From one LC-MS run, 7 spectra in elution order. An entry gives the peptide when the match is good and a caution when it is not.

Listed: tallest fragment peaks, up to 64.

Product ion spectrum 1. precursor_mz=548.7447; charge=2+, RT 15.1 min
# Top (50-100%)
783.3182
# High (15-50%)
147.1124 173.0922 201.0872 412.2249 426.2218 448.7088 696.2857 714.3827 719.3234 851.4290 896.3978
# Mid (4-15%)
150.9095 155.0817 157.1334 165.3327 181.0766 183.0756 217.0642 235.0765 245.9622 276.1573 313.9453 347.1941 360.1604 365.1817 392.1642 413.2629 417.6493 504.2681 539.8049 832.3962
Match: EALSM[Oxidation]SDAEK (confidence 99%)
Assignments: y1 (147.1124); a2 (173.0922); b2-H2O (183.0756); b2 (201.0872); internal SM[Oxidation]-H2O (217.0642); internal SM[Oxidation] (235.0765); y2 (276.1573); y3 (347.1941); y7(2+) (392.1642); y8(2+) (448.7088); y6 (696.2857); y7-CH4SO (719.3234); y7 (783.3182); y8 (896.3978)

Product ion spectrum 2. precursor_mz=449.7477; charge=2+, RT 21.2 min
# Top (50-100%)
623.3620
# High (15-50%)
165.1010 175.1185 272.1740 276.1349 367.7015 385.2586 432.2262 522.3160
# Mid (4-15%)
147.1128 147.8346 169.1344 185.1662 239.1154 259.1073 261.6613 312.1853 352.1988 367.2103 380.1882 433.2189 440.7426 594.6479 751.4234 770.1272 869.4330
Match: FQTHLPR (confidence 99%)
Assignments: y1 (175.1185); internal TH (239.1154); b2-NH3 (259.1073); y4(2+) (261.6613); y2 (272.1740); b2 (276.1349); y5(2+) (312.1853); internal THL (352.1988); y6-H2O(2+) (367.2103); y6-NH3(2+) (367.7015); y3 (385.2586); prec-H2O(2+) (440.7426); y4 (522.3160); y5 (623.3620); y6 (751.4234)

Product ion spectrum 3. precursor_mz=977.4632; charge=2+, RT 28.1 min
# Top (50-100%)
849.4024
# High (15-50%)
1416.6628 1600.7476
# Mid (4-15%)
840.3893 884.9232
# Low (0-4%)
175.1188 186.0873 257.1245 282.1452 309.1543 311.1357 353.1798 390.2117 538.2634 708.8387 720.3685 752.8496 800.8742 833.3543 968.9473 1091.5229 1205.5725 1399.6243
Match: ANAPPSPNNIQW[Dioxidation]NQSQR (confidence 85%)
Assignments: y1 (175.1188); b2 (186.0873); b3 (257.1245); internal PPS (282.1452); internal APPS (353.1798); y3 (390.2117); b6 (538.2634); y11(2+) (708.8387); y13(2+) (800.8742); y6-NH3 (833.3543); y14-H2O(2+) (840.3893); y14(2+) (849.4024); y15(2+) (884.9232); prec-NH3(2+) (968.9473); y8 (1091.5229); y9 (1205.5725); y11-NH3 (1399.6243); y11 (1416.6628); y13 (1600.7476)

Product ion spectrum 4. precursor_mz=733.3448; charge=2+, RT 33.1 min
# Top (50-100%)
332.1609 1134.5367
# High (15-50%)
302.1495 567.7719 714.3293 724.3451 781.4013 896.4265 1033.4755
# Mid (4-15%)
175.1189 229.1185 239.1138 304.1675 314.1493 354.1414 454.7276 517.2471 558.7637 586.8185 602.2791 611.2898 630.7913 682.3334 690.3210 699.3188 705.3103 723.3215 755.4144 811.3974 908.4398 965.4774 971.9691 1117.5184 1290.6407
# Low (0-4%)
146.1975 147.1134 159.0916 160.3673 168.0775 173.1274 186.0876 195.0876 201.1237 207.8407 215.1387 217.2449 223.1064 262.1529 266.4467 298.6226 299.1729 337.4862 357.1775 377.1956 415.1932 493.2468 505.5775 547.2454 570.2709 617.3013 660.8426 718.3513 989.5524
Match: YVS[Dehydrated]THDVAYWSR (confidence 85%)
Assignments: immonium W (159.0916); y1 (175.1189); internal TH (239.1138); y2 (262.1529); a3 (304.1675); b3-H2O (314.1493); b3 (332.1609); internal THD (354.1414); b4-H2O (415.1932); y8(2+) (517.2471); y9-H2O(2+) (558.7637); y9(2+) (567.7719); b5 (570.2709); y10(2+) (602.2791); y4 (611.2898); y5 (682.3334); prec-H2O(2+) (724.3451); y6 (781.4013); y7 (896.4265); y8 (1033.4755); y9-NH3 (1117.5184); y9 (1134.5367)

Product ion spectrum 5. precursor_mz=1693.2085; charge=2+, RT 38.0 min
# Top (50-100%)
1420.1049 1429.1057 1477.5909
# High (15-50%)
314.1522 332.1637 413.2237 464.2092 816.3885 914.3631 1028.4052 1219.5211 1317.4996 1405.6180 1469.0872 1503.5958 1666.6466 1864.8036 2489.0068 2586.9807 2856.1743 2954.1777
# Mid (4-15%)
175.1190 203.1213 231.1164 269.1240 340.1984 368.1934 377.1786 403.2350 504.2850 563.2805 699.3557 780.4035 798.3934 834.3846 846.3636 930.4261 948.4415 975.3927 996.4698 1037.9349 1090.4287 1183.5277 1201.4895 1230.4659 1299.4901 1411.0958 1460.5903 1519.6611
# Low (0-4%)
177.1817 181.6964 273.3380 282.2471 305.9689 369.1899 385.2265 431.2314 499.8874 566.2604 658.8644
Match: VMTVPGNVSEFDEDQAYSVSSDNPS[Phospho]SVSSDR (confidence 65%) / VMTVPGNVSEFDEDQAYSVSSDNPSS[Phospho]VSSDR (confidence 35%)
Assignments, assuming the first: y1 (175.1190); a2 (203.1213); b2 (231.1164); internal PGN (269.1240); b3-H2O (314.1522); b3 (332.1637); internal VPGN (368.1934); y3 (377.1786); a4 (403.2350); b4-H2O (413.2237); b4 (431.2314); y4 (464.2092); y5 (563.2805); b7 (699.3557); b8-H2O (780.4035); y8-H3PO4 (816.3885); y8 (914.3631); y9-H3PO4 (930.4261); y9 (1028.4052); y12-H3PO4 (1219.5211); y11 (1230.4659); y12-H2O (1299.4901); y12 (1317.4996); y27-H3PO4(2+) (1429.1057); y27-H2O(2+) (1469.0872); y14 (1503.5958); y15 (1666.6466); b17-H2O (1864.8036)

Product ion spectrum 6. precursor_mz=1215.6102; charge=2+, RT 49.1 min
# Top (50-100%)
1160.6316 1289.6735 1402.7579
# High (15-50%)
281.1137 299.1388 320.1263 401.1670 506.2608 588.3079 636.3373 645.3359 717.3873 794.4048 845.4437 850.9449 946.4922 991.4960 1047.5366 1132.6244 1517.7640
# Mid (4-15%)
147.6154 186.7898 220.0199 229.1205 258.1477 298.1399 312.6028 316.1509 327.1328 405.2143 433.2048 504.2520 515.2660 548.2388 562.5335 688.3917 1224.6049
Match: RTLSSTAQTTIEIDSLFDGIDF (confidence 90%)
Assignments: y2 (281.1137); internal IDS-H2O (298.1399); internal IDS (316.1509); internal DGID (401.1670); y4-H2O (433.2048); y5-H2O (548.2388); b12-H2O(2+) (636.3373); b12(2+) (645.3359); b7 (717.3873); b15-NH3(2+) (794.4048); b8 (845.4437); b16-NH3(2+) (850.9449); b9 (946.4922); b10 (1047.5366); a11 (1132.6244); b11 (1160.6316); b12 (1289.6735); b13 (1402.7579); b14 (1517.7640)

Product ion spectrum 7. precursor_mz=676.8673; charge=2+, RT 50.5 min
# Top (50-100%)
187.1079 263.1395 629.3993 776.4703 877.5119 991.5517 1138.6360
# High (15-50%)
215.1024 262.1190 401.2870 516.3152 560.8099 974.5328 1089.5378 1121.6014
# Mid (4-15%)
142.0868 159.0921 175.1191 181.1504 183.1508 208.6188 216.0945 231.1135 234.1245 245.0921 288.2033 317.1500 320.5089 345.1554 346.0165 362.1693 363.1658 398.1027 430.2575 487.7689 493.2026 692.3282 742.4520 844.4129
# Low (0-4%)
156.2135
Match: DVFNTFIDLLR (confidence 99%)
Assignments: y1 (175.1191); a2 (187.1079); b2 (215.1024); internal FN-CO (234.1245); internal FN (262.1190); y2 (288.2033); internal FNT-H2O (345.1554); b3 (362.1693); internal FNT (363.1658); y3 (401.2870); y7-H2O(2+) (430.2575); y8-NH3(2+) (487.7689); y4 (516.3152); y9-H2O(2+) (560.8099); y5 (629.3993); y6 (776.4703); y7 (877.5119); y8-NH3 (974.5328); y8 (991.5517); y9-NH3 (1121.6014); y9 (1138.6360)

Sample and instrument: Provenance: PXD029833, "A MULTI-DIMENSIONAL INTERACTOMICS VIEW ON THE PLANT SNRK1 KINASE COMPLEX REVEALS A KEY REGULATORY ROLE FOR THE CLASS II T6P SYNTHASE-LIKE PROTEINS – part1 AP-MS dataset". Origin (species): Arabidopsis thaliana. Digestion of the proteins employed trypsin.